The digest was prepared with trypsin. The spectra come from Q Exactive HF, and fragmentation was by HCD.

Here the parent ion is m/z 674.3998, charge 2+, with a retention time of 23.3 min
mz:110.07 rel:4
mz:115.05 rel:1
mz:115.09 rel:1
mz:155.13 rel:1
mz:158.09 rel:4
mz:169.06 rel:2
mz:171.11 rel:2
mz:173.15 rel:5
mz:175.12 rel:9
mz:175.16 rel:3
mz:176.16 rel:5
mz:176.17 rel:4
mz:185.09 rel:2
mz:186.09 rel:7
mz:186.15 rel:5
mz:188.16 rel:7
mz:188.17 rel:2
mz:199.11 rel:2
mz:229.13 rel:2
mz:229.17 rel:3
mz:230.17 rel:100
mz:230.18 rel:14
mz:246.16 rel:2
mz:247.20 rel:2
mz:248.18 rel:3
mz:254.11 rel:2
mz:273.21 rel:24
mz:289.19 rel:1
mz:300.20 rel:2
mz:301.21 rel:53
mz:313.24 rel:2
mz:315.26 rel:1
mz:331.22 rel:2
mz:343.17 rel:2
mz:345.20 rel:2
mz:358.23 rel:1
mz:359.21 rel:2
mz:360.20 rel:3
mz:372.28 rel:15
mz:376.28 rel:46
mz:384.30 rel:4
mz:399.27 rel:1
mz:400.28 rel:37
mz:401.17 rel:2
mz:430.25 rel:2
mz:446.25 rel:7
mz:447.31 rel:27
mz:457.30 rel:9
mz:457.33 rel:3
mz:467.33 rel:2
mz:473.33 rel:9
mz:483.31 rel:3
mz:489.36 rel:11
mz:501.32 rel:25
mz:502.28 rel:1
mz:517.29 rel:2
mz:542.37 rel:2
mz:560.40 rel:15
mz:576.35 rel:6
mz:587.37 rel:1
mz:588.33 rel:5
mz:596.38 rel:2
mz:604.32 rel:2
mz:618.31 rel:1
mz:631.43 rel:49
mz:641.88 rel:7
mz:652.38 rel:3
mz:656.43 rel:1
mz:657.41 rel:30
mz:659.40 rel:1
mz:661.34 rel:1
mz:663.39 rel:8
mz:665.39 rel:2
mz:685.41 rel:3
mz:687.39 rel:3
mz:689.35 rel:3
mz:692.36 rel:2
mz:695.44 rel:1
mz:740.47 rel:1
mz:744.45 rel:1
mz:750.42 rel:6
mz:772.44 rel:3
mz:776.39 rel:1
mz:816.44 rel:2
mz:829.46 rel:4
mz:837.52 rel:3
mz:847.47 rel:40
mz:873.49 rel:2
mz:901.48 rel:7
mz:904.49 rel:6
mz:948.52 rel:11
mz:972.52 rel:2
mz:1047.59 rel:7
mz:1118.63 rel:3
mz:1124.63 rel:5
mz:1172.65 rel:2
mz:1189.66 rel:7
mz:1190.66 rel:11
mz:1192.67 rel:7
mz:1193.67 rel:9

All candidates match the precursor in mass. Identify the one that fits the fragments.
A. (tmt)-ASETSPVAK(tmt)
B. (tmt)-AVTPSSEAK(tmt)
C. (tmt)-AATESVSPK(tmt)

B.

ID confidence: 99%
Fragment matches: 171.11 (int TP-CO), 185.09 (int PS), 199.11 (int TP), 230.17 (tag ion), 273.21 (a1), 301.21 (b1), 372.28 (a2), 376.28 (y1), 400.28 (b2), 401.17 (int PSSE), 447.31 (y2), 473.33 (a3), 483.31 (b3-H2O), 501.32 (b3), 576.35 (y3), 657.41 (a5), 663.39 (y4), 665.39 (p-H2O 2+), 685.41 (b5), 744.45 (a6), 750.42 (y5), 772.44 (b6), 829.46 (y6-H2O), 847.47 (y6), 873.49 (a7), 901.48 (b7), 948.52 (y7), 972.52 (b8), 1047.59 (y8)